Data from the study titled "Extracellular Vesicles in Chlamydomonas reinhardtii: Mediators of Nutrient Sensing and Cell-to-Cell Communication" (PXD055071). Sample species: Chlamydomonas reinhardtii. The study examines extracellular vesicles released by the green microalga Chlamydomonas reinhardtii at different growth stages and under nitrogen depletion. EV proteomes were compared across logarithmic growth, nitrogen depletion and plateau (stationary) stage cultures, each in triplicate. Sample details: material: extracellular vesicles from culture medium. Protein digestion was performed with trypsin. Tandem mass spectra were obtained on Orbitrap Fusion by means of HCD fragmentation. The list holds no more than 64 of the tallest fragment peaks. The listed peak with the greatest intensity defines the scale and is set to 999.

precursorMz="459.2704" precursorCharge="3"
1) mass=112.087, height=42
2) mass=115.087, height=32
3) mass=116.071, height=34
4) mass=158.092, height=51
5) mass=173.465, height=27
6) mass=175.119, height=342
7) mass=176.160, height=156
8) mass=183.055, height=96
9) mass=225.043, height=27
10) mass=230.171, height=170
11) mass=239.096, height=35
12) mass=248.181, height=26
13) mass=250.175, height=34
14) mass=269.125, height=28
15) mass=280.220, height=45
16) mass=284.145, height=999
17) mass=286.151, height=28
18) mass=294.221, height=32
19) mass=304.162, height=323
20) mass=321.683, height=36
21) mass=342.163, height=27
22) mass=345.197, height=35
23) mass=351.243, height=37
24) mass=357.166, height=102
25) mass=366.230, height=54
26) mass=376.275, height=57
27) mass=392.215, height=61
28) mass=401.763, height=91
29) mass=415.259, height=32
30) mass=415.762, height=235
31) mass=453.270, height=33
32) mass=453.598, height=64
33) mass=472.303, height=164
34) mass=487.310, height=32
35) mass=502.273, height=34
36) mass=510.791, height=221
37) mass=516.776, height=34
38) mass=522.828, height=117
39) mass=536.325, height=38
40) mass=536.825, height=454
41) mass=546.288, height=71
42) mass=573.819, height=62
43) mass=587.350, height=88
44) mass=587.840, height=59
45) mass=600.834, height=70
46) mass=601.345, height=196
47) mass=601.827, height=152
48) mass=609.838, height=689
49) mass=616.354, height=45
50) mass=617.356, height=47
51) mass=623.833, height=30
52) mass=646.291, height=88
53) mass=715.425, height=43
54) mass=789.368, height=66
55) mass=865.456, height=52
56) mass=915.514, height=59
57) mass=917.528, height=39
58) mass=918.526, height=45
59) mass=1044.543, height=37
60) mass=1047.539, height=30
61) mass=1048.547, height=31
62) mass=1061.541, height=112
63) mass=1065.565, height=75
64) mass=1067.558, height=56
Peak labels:
  175.12 y1 +R
  304.16 y2 +E
  546.29 y4 +LE
  789.37 y6 +NE
  294.22 b1^2 +(+229.16)-K(+229.16)
  351.24 b2^2 +N
  415.76 b3^2 +E
  472.30 b4^2 +L
  536.83 b5^2 +E
  601.35 b6^2 +E
  158.09 y1-NH3
  286.15 y2-H2O
  453.27 p-H2O^3
  453.60 p-NH3^3
  112.09 imm. R-NH3
  230.17 intact tag
Likeliest peptide: (+229.16)-K(+229.16)NELEER
Posterior probability: 98%
Competing matches: none
PTMs: a TMT 6/10/11-plex tag on the N-terminus and a TMT 6/10/11-plex tag on K1
Elemental formula: C53[13C]8H104N14[15N]2O19
Explained intensity: 34%
Cleavages seen: 6 of 6
Species: Chlamydomonas reinhardtii
Measured neutral mass: 1374.789 Da
Order not shown by the fragments: none